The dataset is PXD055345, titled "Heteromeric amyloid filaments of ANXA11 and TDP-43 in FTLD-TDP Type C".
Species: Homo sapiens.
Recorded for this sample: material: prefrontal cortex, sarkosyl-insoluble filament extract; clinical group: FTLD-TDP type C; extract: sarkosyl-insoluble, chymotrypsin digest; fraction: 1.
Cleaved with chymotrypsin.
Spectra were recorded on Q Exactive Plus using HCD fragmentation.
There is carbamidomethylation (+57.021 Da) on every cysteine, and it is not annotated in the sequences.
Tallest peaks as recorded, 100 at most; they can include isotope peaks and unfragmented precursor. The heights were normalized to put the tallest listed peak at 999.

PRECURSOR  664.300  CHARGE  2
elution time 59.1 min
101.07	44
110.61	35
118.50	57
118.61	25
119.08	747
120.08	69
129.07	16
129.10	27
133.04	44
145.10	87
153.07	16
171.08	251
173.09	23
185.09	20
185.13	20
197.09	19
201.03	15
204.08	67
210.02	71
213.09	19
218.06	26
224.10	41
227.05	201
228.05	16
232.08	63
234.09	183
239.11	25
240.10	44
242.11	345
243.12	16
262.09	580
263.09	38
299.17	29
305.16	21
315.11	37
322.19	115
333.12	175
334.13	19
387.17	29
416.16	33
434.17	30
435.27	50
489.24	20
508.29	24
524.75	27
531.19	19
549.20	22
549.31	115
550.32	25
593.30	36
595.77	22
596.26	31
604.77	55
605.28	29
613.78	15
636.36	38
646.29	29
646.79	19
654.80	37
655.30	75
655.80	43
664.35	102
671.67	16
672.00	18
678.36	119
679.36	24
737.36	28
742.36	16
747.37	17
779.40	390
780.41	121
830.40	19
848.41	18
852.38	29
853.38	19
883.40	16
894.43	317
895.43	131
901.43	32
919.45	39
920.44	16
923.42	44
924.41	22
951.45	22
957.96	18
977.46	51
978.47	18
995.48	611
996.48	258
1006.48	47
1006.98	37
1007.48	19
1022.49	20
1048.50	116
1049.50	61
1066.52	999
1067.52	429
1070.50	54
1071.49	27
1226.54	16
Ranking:
* TCATDTENIRF (prob. 99%)
Mods: only the fixed ones
Chemical formula: C54H86N16O21S
Share of listed intensity explained: 65%
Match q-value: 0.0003
Explained peaks: y2 (322.19); y3 (435.27); y4 (549.31); y5 (678.36); y6 (779.40); y7 (894.43); y8 (995.48); y9 (1066.52); y10 (1226.54); y10^2+ (613.78); b2 (262.09); b3 (333.12); b4 (434.17); b5 (549.20); y2-NH3 (305.16); y8-H2O (977.46); y8-H2O^2+ (489.24); y9-H2O (1048.50); y9-H2O^2+ (524.75); y10-H2O^2+ (604.77); b3-H2O (315.11); b4-H2O (416.16); b5-H2O (531.19); a2 (234.09); prec-H2O^2+ (655.30); internal AT-CO (145.10); internal AT (173.09); internal CA-CO (204.08); internal CA (232.08); imm(F) (120.08); imm(C(cam)) (133.04); b2 isotope (263.09); b3 isotope (334.13); y4 isotope (550.32); y10-H2O^2+ isotope (605.28); prec-H2O^2+ isotope (655.80); y5 isotope (679.36); y6 isotope (780.41); y7 isotope (895.43); y8-H2O isotope (978.47); y8 isotope (996.48); y9-H2O isotope (1049.50); y9 isotope (1067.52)